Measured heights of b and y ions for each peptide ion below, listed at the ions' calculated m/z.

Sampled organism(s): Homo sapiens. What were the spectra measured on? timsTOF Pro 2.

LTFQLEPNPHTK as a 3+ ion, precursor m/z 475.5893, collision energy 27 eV
347.188	0.95 y6^2+
482.272	0.57 y4
490.266	0.47 b4
603.350	1.00 b5
693.368	0.40 y6
732.393	0.51 b6
822.410	0.55 y7
935.495	0.65 y8
1063.553	0.49 y9

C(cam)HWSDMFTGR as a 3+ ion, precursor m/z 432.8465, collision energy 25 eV
333.188	0.71 y3
480.257	0.73 y4
484.176	0.53 b3
611.297	0.47 y5
686.235	1.00 b5
817.276	0.27 b6

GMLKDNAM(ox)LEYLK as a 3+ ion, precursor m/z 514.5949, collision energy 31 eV
260.197	0.85 y2
406.715	0.44 y6^2+
423.260	0.48 y3
545.275	0.52 b5
552.303	1.00 y4
620.816	0.67 y10^2+
659.318	0.83 b6
665.387	0.42 y5
677.358	0.59 y11^2+
730.355	0.52 b7
812.422	0.31 y6
877.391	0.16 b8
883.459	0.37 y7
997.502	0.62 y8
1112.529	0.31 y9

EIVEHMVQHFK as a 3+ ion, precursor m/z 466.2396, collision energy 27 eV
294.181	0.10 y2
370.176	0.13 b6^2+
395.207	0.22 y6^2+
431.240	0.47 y3
463.737	0.27 y7^2+
528.258	0.17 y8^2+
559.299	0.29 y4
577.792	1.00 y9^2+
608.304	0.17 b5
634.334	0.26 y10^2+
658.367	0.15 y5
739.344	0.14 b6
789.408	0.42 y6
926.466	0.28 y7

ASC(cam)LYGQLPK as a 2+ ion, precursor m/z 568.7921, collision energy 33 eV
244.166	0.18 y2
319.107	0.17 b3
357.250	0.16 y3
432.191	0.22 b4
485.308	0.17 y4
542.330	0.60 y5
705.393	1.00 y6
780.334	0.06 b7
818.477	0.38 y7
978.508	0.21 y8
1065.540	0.31 y9

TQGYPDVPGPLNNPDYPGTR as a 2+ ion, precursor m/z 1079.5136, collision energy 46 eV
430.241	1.00 y4
450.198	0.86 b4
593.304	0.93 y5
761.346	0.49 b7
805.384	0.23 y7
915.421	0.73 b9
919.427	0.75 y8
1012.473	0.48 b10
1125.557	0.50 b11
1243.607	0.95 y11
1397.681	0.36 y13
1496.749	0.47 y14

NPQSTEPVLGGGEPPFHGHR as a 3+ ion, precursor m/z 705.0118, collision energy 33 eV
327.167	0.75 y5^2+
340.162	0.56 b3
369.199	0.66 y3
424.220	0.83 y7^2+
427.194	0.51 b4
506.258	0.27 y4
528.241	0.40 b5
545.763	0.54 y10^2+
574.273	0.70 y11^2+
630.815	0.72 y12^2+
653.327	0.46 y5
657.284	0.56 b6
728.876	0.41 y14^2+
750.379	0.79 y6
754.337	0.43 b7
793.397	0.62 y15^2+
843.921	0.51 y16^2+
847.432	0.52 y7
853.405	0.46 b8
887.437	1.00 y17^2+
901.429	0.50 b18^2+
966.489	0.76 b9
976.475	0.35 y8
1023.511	0.41 b10
1033.496	0.42 y9
1090.518	0.35 y10
1137.553	0.17 b12
1147.539	0.47 y11
1260.623	0.34 y12
1266.596	0.34 b13

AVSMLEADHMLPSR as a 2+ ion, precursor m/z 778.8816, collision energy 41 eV
258.145	0.53 b3
262.151	0.16 y2
359.204	1.00 y3
389.185	0.58 b4
472.288	0.64 y4
502.269	0.47 b5
603.328	0.35 y5
631.312	0.87 b6
702.349	0.36 b7
740.387	0.58 y6
817.376	0.42 b8
855.414	0.40 y7
926.451	0.76 y8
954.435	0.34 b9
1055.494	0.84 y9
1085.475	0.28 b10
1168.578	0.16 y10
1198.559	0.38 b11
1299.618	0.30 y11
1386.650	0.24 y12